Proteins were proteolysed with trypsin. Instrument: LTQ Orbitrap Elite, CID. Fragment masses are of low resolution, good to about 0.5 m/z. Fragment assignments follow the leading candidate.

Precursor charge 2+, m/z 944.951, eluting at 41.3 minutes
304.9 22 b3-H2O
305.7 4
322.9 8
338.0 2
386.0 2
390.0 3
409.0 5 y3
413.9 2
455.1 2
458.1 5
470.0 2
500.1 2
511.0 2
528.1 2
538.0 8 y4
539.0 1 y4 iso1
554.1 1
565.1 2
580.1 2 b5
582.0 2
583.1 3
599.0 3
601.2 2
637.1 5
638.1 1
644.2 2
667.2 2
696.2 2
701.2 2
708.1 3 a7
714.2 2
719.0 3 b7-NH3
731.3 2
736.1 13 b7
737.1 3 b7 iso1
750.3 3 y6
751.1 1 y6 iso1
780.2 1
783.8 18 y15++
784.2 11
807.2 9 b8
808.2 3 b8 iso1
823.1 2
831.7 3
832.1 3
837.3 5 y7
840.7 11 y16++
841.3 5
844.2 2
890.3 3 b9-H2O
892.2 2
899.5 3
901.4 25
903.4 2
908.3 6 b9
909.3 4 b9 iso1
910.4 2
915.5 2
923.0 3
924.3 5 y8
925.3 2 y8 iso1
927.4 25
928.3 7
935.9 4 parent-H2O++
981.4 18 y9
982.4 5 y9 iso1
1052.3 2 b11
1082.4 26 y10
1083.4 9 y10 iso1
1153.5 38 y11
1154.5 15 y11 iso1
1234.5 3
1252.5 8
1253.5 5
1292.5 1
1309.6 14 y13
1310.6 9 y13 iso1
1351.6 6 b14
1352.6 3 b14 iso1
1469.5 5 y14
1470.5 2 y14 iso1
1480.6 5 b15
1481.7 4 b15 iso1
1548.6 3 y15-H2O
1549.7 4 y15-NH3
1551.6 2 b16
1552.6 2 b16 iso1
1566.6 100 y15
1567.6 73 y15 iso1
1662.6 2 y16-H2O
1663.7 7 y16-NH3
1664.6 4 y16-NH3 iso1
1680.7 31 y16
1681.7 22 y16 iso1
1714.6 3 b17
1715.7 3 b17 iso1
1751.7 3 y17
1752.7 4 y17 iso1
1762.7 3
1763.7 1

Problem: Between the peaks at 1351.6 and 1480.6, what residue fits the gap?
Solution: Gap: 129.0 | Match: glutamate (E) | Residue mass: 129.0

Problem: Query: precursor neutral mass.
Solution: The m/z less the proton mass (1.00728), all multiplied by 2, is 1887.887 Da.

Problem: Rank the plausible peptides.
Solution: HANPC(cam)GVATGSSLVEAYR
P(correct): 99%

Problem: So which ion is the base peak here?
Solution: m/z 1566.6 is identified as y15, representing the last 15 residues (PCGVATGSSLVEAYR), charge 1+.

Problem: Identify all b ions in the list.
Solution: b5, b7, b8, b9, b11, b14, b15, b16 and b17.

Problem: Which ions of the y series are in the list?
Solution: y3, y4, y6, y7, y8, y9, y10, y11, y13, y14, y15, y16 and y17.